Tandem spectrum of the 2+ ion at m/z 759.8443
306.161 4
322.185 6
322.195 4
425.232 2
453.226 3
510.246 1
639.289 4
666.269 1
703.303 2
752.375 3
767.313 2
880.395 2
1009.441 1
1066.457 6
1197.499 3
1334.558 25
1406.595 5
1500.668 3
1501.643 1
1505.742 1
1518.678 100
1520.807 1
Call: IAHMGELTMNDMR
Conf.: 0.99
Mods: none
Chemical formula: C61H103N19O20S3
Precursor error: -3.2 ppm
Bonds covered: 9 of 12
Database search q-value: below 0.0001
Precursor neutral mass: 1517.674 Da
Order taken from the database: M9-D11, M12-R13
Peak assignments:
precursor: 1518.678
y11: 1334.558
y9: 1066.457
b3: 322.185
y2: 306.161
b6: 639.289
b4: 453.226
y10: 1197.499
b7: 752.375
y6: 767.313
y7: 880.395
y12^2+: 703.303
a4: 425.232
b5: 510.246
y5: 666.269
y8: 1009.441

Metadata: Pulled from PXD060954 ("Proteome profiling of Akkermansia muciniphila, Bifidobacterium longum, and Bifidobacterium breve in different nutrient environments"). Sample: Akkermansia muciniphila ATCC BAA-835. Conditions of this sample: strain: ATCC BAA-835; treatment: monoculture; medium: BHI base medium; material: cell pellet; time: 24 h. Digestion of the proteins employed trypsin. MS used: timsTOF Pro.